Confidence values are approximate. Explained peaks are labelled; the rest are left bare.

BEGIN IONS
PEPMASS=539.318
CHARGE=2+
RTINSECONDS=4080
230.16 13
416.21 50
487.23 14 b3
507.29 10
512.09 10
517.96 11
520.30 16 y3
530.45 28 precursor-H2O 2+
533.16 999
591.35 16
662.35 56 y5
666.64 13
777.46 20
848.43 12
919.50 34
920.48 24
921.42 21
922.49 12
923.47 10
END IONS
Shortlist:
  (+229.16)-ADAASGK(+229.16) - probable
PTMs: a TMT 6/10/11-plex tag on the N-terminus and a TMT 6/10/11-plex tag on K7
Monoisotopic mass: 1076.6232 Da
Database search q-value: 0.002
Organism: Rattus norvegicus
Specificity: one end was not made by the enzyme

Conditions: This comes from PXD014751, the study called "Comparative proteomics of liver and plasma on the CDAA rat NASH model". The sample was prepared from Rattus norvegicus. The sample: strain: Han Wistar (RjHan:WI); time: 12 weeks on diet; diet: CDAA and CSAA animals mixed in one TMT plex. The proteins had been digested by trypsin. MS2 spectra: CID, acquired on Orbitrap Fusion Lumos. Fragments were measured at unit resolution, so match them within 0.5 m/z.